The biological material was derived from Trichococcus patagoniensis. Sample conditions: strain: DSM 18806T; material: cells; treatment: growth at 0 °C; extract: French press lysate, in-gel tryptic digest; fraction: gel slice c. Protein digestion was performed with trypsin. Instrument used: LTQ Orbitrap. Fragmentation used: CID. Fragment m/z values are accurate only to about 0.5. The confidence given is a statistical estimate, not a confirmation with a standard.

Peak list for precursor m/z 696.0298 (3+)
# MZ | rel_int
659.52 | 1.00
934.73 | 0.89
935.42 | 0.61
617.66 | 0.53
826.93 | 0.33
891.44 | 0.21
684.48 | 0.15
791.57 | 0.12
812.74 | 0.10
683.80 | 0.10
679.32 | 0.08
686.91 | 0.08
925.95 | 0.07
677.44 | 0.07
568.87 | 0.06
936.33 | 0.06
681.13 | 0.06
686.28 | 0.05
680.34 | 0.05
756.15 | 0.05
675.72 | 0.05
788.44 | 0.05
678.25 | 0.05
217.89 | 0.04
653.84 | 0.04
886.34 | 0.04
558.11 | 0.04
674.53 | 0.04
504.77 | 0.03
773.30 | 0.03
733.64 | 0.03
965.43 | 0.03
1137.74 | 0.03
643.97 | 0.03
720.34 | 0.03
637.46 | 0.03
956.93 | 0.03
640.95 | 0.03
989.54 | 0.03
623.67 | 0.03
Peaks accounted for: 791.57 is y15 2+; 826.93 is y16 2+ +A; 891.44 is y17 2+ +E; 934.73 is y18 2+ +S; 812.74 is b17 2+
Top candidate: GC(cam)SEADAILLAAIGGPKWEK
Match confidence: 0.90
Chemical formula: C92H148N24O29S; Calculated mass: 2085.0565 Da; Mass error: +5.3 ppm; Share of listed intensity explained: 31%; Protein's organism: Trichococcus patagoniensis; Measured neutral mass: 2085.068 Da; Order not shown by the fragments: G1-C2, D6-K17, W18-K20